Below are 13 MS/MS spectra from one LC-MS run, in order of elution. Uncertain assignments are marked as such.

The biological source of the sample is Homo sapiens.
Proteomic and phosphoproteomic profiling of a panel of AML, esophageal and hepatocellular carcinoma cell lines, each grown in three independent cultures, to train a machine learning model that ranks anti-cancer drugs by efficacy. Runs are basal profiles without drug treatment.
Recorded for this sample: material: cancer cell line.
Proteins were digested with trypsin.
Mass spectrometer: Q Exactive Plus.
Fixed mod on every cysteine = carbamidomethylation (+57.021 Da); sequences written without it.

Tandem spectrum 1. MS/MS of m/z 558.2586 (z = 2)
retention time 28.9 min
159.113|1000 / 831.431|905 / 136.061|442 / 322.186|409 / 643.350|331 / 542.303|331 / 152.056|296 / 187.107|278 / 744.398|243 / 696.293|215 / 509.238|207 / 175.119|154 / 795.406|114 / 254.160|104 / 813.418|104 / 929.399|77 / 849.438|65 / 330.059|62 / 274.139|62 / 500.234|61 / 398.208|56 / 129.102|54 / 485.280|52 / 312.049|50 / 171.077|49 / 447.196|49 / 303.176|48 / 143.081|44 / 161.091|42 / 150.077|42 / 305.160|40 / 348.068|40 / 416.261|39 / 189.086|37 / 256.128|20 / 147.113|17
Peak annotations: 159.113 = a2; 831.431 = y8-H3PO4; 643.350 = y6-H3PO4; 542.303 = y5-H3PO4; 187.107 = b2; 744.398 = y7-H3PO4; 175.119 = y1; 929.399 = y8; 274.139 = b3; 485.280 = y4-H3PO4; 171.077 = ST-H2O internal; 303.176 = y2; 161.091 = ST-CO internal; 416.261 = y3; 189.086 = ST internal; 256.128 = b3-H2O
Possible sequences:
1. SVSTTGS[+79.9663]LQR, firm
Matched intensity: 60%

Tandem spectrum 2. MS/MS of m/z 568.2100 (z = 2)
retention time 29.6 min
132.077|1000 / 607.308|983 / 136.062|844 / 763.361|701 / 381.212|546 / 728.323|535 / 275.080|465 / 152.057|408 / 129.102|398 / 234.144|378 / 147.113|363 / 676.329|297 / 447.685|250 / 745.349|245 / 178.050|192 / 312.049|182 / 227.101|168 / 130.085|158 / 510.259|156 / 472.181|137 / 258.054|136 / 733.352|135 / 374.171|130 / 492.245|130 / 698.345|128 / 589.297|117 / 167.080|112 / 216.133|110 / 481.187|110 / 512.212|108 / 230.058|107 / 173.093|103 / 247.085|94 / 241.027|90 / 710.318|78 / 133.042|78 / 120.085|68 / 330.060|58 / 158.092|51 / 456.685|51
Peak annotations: 607.308 = y5; 763.361 = y7-H3PO4; 381.212 = y3; 275.080 = b2; 129.102 = y1-H2O; 234.144 = y2; 147.113 = y1; 676.329 = y6-H3PO4; 227.101 = PE internal; 130.085 = y1-NH3; 510.259 = y4; 258.054 = b2-NH3; 374.171 = PEF internal; 492.245 = y4-H2O; 589.297 = y5-H2O; 216.133 = y2-H2O; 247.085 = a2; 133.042 = imm(C(cam))
Possible sequences:
1. NCSS[+79.9663]PEFSK, good
Matched intensity: 52%

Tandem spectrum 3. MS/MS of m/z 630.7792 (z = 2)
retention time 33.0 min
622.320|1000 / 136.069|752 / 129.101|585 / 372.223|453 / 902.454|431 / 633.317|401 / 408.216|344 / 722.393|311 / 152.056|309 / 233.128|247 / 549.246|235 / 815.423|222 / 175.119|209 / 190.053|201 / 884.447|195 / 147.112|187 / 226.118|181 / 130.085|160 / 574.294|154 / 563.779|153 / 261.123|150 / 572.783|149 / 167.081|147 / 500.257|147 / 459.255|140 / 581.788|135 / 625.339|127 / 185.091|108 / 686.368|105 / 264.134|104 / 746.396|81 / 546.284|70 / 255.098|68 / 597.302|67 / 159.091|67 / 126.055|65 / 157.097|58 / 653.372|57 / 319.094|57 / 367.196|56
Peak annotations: 129.101 = y1-H2O; 372.223 = y3; 902.454 = y9-H3PO4; 633.317 = y6; 408.216 = y8-H3PO4++; 233.128 = a2; 549.246 = y10++; 815.423 = y8-H3PO4; 147.112 = y1; 130.085 = y1-NH3; 261.123 = b2; 500.257 = y10-H3PO4++; 459.255 = y4; 581.788 = p-H3PO4++; 746.396 = y7; 546.284 = y5
Possible sequences:
1. YPSS[+79.9663]ISSSPQK, good
2. YPS[+79.9663]SISSSPQK, speculative
The fragments leave the site open.
Matched intensity: 46%

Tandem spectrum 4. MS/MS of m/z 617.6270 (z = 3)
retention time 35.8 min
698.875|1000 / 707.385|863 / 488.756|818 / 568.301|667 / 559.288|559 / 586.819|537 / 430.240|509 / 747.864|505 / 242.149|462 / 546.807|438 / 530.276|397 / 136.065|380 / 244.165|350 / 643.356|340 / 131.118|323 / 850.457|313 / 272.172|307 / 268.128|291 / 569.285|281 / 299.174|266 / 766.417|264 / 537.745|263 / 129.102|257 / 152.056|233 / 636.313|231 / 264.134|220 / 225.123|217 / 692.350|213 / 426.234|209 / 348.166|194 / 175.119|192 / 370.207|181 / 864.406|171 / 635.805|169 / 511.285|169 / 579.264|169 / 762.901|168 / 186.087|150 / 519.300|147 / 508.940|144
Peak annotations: 488.756 = y9-H3PO4++; 559.288 = b9++; 430.240 = y4; 242.149 = b2; 537.745 = y9++; 636.313 = y6-H3PO4; 225.123 = b2-NH3; 692.350 = y12-H3PO4++; 175.119 = y1; 370.207 = b3; 635.805 = y11-H3PO4++; 579.264 = y10-H3PO4++
Possible sequences:
1. LQQLLT[+79.9663]PSRHS[+79.9663]PASR, good
2. LQQLLT[+79.9663]PS[+79.9663]RHSPASR, speculative
The fragments leave the site open.
Matched intensity: 29%

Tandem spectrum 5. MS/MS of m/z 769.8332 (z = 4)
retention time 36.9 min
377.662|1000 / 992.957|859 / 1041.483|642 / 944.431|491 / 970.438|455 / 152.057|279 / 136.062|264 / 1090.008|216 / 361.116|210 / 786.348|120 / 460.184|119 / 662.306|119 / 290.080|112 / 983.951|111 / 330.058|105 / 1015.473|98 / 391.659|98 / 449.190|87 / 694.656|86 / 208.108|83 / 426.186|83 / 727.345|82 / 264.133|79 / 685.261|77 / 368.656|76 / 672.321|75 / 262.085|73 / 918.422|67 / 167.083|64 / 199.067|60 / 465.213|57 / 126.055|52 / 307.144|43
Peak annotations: 992.957 = y18++; 1041.483 = y19++; 944.431 = y17++; 970.438 = y9; 1090.008 = y20++; 361.116 = b3; 786.348 = y7; 460.184 = b4; 662.306 = y18+++; 290.080 = b2; 983.951 = y18-H2O++; 694.656 = y19+++; 262.085 = a2; 465.213 = y4; 307.144 = y2
Possible sequences:
1. CEAVSSS[+79.9663]PPPPPCAQNPLHPSPSHSACK, tentative
2. CEAVSS[+79.9663]SPPPPPCAQNPLHPSPSHSACK, speculative
3. CEAVS[+79.9663]SSPPPPPCAQNPLHPSPSHSACK, speculative
The fragments leave the site open.

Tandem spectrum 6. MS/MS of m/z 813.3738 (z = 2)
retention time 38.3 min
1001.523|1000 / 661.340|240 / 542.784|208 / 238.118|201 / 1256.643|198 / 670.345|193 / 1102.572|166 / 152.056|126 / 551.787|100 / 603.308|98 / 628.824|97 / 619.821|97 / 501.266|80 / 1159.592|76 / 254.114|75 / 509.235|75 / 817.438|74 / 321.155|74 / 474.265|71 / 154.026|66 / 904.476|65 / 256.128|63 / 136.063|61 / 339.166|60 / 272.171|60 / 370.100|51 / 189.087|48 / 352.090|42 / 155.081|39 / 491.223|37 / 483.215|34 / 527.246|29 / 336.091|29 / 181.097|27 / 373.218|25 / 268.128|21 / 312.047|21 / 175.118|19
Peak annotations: 1001.523 = y9; 542.784 = y10-H2O++; 238.118 = PGT-H2O internal; 1256.643 = y12; 670.345 = y13-H3PO4++; 1102.572 = y10; 551.787 = y10++; 603.308 = y5; 628.824 = y12++; 619.821 = y12-H2O++; 501.266 = y9++; 1159.592 = y11; 817.438 = y7; 474.265 = y4; 904.476 = y8; 256.128 = PGT internal; 272.171 = y2; 370.100 = b3; 189.087 = b2; 352.090 = b3-H2O; 155.081 = PG internal; 527.246 = b6-H3PO4; 336.091 = T[+79.9663]PG internal; 373.218 = y3; 175.118 = y1
Possible sequences:
1. STT[+79.9663]PGTPSTIETTPR, firm
Matched intensity: 77%

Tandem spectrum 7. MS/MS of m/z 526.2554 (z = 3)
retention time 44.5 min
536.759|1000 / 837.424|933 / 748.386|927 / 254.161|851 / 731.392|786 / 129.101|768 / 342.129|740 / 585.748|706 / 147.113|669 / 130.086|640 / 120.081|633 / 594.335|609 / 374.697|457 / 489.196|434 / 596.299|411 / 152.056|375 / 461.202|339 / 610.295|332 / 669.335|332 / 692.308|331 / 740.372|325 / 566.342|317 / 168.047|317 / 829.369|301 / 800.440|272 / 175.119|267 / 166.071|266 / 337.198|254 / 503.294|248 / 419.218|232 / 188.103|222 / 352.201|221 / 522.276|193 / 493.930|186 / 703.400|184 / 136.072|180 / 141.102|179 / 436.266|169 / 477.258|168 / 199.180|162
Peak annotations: 536.759 = b10-H3PO4++; 748.386 = y6; 254.161 = b2; 731.392 = b7-H3PO4; 129.101 = y1-H2O; 342.129 = PED internal; 585.748 = b10++; 147.113 = y1; 130.086 = y1-NH3; 120.081 = imm(F); 594.335 = b6-H3PO4; 374.697 = y6++; 489.196 = PEDF internal; 610.295 = b11-H3PO4++; 692.308 = b6; 829.369 = b7; 337.198 = b3-H3PO4
Possible sequences:
1. RPT[+79.9663]SGLHPEDFIK, tentative
2. RPTS[+79.9663]GLHPEDFIK, tentative
The fragments leave the site open.

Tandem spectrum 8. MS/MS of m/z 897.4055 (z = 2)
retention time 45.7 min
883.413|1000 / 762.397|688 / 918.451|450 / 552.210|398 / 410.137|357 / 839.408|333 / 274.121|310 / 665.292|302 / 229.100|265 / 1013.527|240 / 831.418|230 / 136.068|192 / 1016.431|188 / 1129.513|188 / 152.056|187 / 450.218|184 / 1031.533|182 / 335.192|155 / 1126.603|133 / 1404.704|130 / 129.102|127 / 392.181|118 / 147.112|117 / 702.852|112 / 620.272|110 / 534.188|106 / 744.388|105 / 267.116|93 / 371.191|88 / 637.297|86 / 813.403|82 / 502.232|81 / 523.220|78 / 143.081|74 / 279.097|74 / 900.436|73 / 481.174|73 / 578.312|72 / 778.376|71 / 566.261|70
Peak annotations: 762.397 = y7; 918.451 = y9-H3PO4; 552.210 = b5; 410.137 = MYD internal; 274.121 = b3; 665.292 = b6; 831.418 = y8-H3PO4; 1016.431 = y9; 1129.513 = y10; 450.218 = y4; 1031.533 = y10-H3PO4; 335.192 = y3; 129.102 = y1-H2O; 392.181 = YDI internal; 147.112 = y1; 744.388 = y7-H2O; 637.297 = a6; 523.220 = MYDI internal; 143.081 = b2; 279.097 = YD internal; 481.174 = AMYD internal; 578.312 = y5; 778.376 = b7
Possible sequences:
1. AAMYDIISS[+79.9663]PSKDSTK, firm
Matched intensity: 58%

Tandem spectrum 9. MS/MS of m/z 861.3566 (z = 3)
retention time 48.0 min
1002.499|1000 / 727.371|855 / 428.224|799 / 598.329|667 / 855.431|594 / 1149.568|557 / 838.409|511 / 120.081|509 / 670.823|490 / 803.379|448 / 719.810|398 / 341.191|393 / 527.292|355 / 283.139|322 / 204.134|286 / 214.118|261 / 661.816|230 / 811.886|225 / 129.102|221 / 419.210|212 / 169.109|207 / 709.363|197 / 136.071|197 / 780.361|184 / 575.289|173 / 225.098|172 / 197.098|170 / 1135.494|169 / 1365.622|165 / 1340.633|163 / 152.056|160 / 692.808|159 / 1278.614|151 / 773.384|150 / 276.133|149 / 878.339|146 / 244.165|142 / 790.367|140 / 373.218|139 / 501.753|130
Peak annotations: 1002.499 = y9; 727.371 = y7; 428.224 = y4; 598.329 = y6; 855.431 = y8; 1149.568 = y10; 838.409 = y8-NH3; 120.081 = imm(F); 341.191 = y3; 527.292 = y5; 283.139 = b3-H3PO4; 204.134 = y2; 214.118 = b2; 129.102 = y1-H2O; 419.210 = y8-H2O++; 709.363 = y7-H2O; 575.289 = y10++; 225.098 = SH internal; 1278.614 = y11; 276.133 = FQ internal; 878.339 = b8-H3PO4; 501.753 = y9++
Possible sequences:
1. VNS[+79.9663]NGKES[+79.9663]PGSSEFFQEAVSHGK, good
2. VNSNGKES[+79.9663]PGS[+79.9663]SEFFQEAVSHGK, speculative
The fragments leave the site open.
Matched intensity: 69%

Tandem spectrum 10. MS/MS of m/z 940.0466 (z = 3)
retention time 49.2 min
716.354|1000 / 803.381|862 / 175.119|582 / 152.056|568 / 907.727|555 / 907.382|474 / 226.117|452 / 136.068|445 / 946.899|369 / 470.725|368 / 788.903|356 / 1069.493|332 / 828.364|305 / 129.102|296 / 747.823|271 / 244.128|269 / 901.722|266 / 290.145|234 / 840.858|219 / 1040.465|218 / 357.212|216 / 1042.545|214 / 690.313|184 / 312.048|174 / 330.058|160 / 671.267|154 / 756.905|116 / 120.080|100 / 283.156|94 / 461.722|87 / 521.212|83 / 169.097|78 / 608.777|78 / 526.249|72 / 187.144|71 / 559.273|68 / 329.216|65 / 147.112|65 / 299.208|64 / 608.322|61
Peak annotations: 716.354 = y6; 803.381 = y7; 175.119 = y1; 907.382 = p-H3PO4+++; 946.899 = y16++; 470.725 = y8++; 1069.493 = y9; 828.364 = b8-H3PO4; 747.823 = y12++; 290.145 = y2; 840.858 = y14++; 690.313 = y11++; 671.267 = b13-H3PO4++; 120.080 = imm(F); 461.722 = y8-H2O++; 169.097 = b2-NH3; 608.777 = y10++; 526.249 = y9-H2O++; 299.208 = b3
Possible sequences:
1. KGLNGCES[+79.9663]PDADDYFEHSPLSEDR, firm
Matched intensity: 55%

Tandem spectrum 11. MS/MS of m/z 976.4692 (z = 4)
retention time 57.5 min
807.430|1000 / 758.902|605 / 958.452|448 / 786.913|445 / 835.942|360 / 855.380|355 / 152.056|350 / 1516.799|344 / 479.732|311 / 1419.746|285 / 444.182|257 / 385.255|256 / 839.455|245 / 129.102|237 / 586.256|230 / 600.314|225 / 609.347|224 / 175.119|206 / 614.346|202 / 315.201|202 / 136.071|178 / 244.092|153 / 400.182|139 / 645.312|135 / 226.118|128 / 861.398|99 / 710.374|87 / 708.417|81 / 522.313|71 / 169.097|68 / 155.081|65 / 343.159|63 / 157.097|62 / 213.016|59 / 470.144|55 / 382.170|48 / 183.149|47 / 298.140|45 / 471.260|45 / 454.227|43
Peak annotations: 807.430 = y14++; 758.902 = y13++; 835.942 = y15++; 1516.799 = y13; 1419.746 = y12; 385.255 = y3; 839.455 = y7; 129.102 = a2; 609.347 = y5; 175.119 = y1; 244.092 = GGE internal; 400.182 = b5; 226.118 = QP internal; 710.374 = y12++; 708.417 = y6; 522.313 = y4; 155.081 = GP internal; 343.159 = VGGE internal; 157.097 = b2; 382.170 = b5-H2O
Possible sequences:
1. GVGGEVYSQPPHMLS[+79.9663]PQGSLMGPPPQQNLMVSHPLR, tentative
2. GVGGEVYS[+79.9663]QPPHMLSPQGSLMGPPPQQNLMVSHPLR, speculative
3. GVGGEVYSQPPHMLSPQGS[+79.9663]LMGPPPQQNLMVSHPLR, speculative
4. GVGGEVY[+79.9663]SQPPHMLSPQGSLMGPPPQQNLMVSHPLR, speculative
The fragments leave the site open.

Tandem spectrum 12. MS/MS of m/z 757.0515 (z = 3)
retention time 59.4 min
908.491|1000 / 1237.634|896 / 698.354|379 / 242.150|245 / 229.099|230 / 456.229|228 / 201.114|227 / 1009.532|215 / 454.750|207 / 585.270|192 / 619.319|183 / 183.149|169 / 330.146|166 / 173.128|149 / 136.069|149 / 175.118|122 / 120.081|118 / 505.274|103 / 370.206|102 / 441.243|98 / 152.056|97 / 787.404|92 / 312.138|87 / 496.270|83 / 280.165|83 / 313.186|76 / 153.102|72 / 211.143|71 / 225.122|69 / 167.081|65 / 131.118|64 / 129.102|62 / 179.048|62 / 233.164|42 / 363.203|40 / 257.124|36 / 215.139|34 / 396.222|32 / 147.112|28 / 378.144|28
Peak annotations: 908.491 = y8; 1237.634 = y11; 698.354 = y6; 242.150 = b2; 229.099 = PM internal; 456.229 = y4; 1009.532 = y9; 454.750 = y8++; 585.270 = y5; 619.319 = y11++; 183.149 = PL-CO internal; 330.146 = PMT internal; 175.118 = y1; 505.274 = y9++; 370.206 = b3; 441.243 = b4; 312.138 = PMT-H2O internal; 496.270 = y9-H2O++; 313.186 = QAL internal; 211.143 = PL internal; 225.122 = b2-NH3; 257.124 = QQ internal; 215.139 = LT internal; 378.144 = S[+79.9663]PL internal
Possible sequences:
1. IQQALTS[+79.9663]PLPMTPILEGSHR, fair
2. IQQALT[+79.9663]SPLPMTPILEGSHR, speculative
The fragments leave the site open.

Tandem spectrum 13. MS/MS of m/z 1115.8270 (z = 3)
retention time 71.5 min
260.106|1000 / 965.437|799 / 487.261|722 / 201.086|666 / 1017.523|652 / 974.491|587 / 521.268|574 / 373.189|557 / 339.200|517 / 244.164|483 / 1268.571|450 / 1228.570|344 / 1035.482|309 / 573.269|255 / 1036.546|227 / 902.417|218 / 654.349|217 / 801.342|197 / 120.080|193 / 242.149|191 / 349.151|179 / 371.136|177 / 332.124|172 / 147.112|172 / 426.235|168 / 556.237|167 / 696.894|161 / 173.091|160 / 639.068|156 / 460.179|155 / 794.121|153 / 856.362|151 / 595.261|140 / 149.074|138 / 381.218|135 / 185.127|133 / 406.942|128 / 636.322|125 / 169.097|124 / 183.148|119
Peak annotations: 965.437 = y8; 201.086 = b2; 521.268 = y4; 373.189 = MQL internal; 339.200 = PLQ internal; 244.164 = y2; 1268.571 = y11-H3PO4; 573.269 = b5; 902.417 = y16-H3PO4++; 120.080 = imm(F); 332.124 = b3; 147.112 = y1; 426.235 = SPLQ internal; 556.237 = b5-NH3; 173.091 = a2; 460.179 = b4
Possible sequences:
1. AEMQLMSPLQISDPFGSFPHS[+79.9663]PTMDNYPK, good
Matched intensity: 47%